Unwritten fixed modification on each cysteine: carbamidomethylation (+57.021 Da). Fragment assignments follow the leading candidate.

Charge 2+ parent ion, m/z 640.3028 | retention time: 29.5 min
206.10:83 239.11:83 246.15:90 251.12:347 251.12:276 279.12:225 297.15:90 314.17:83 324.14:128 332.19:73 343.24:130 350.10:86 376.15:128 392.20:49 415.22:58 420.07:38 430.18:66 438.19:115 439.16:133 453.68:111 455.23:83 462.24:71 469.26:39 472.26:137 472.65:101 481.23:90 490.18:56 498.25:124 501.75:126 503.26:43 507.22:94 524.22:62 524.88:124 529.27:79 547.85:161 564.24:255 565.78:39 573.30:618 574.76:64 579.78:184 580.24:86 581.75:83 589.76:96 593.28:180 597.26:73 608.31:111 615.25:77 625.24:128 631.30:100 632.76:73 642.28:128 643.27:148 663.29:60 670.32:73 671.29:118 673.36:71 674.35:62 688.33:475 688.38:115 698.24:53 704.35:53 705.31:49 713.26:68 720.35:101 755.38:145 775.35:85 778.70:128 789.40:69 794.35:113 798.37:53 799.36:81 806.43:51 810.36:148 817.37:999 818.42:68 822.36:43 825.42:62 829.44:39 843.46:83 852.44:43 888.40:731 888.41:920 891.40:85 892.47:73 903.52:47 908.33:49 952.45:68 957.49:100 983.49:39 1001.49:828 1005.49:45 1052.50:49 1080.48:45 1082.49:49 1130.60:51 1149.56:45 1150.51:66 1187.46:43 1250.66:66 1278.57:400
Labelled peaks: 246.15 is y2, 251.12 is a2, 279.12 is b2, 314.17 is internal-LAE, 392.20 is b3, 455.23 is y4-NH3, 472.26 is y4, 565.78 is y10-H2O²⁺, 573.30 is y5, 631.30 is p-H2O²⁺, 670.32 is y6-H2O, 671.29 is y6-NH3, 688.33 is y6, 799.36 is y7-H2O, 817.37 is y7, 888.41 is y8, 983.49 is y9-H2O, 1001.49 is y9
Top hit: MFLAEDTPEAR, secure
Mods: none | Chemical formula: C55H86N14O19S | Backbone bonds with an ion: 7 of 10 | Source protein: Oxidoreductase, short-chain dehydrogenase/reductase family (BruAb2_0455, Q578Q6) | Position in protein: 193-203 | Organism: Brucella abortus | Order taken from the database: M1-F2, P8-E9, A10-R11

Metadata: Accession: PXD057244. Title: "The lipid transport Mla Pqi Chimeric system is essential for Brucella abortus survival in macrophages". Organism of origin: Brucella abortus. The sample: material: cell lysate; extract: Strep-tag affinity pull-down of MpcA (MagStrep XT beads). enzyme=trypsin. The mass spectrometer was timsTOF Pro.